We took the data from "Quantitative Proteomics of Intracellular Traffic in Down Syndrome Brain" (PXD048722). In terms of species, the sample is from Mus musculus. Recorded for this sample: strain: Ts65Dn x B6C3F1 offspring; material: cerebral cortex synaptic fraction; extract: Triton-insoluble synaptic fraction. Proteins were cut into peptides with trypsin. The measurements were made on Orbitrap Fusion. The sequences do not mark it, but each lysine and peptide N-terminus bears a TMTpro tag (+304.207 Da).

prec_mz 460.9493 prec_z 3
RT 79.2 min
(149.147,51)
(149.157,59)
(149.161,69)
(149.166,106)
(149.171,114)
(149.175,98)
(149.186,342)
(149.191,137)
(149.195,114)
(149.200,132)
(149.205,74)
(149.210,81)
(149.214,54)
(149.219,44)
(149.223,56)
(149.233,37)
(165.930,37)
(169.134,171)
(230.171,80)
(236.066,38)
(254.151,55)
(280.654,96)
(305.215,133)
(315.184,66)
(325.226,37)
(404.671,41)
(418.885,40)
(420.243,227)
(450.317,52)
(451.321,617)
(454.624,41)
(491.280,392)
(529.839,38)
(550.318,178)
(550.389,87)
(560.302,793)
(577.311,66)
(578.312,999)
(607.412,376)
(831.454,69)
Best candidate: DASPVGVK
Estimated confidence: 99%
PTMs: only the fixed ones
Molecular formula: C49[13C]14H107N11[15N]4O18
Monoisotopic mass: 1379.8270 Da
Mass error: -0.6 ppm
Backbone bonds with an ion: 6 of 7
From protein: Voltage-dependent calcium channel gamma-2 subunit (Cacng2, O88602)
Protein positions: 251-258
Observed mass: 1379.826 Da
Order taken from the database: P4-V5
What each peak is: 451.32 [y_1] | 550.39 [y_2] | 607.41 [y_3] | 420.24 [b_1] | 491.28 [b_2] | 578.31 [b_3] | 831.45 [b_6] | 560.30 [b_3-18] | 550.32 [a_3] | 254.15 [int PVG] | 305.22 [cleaved tag]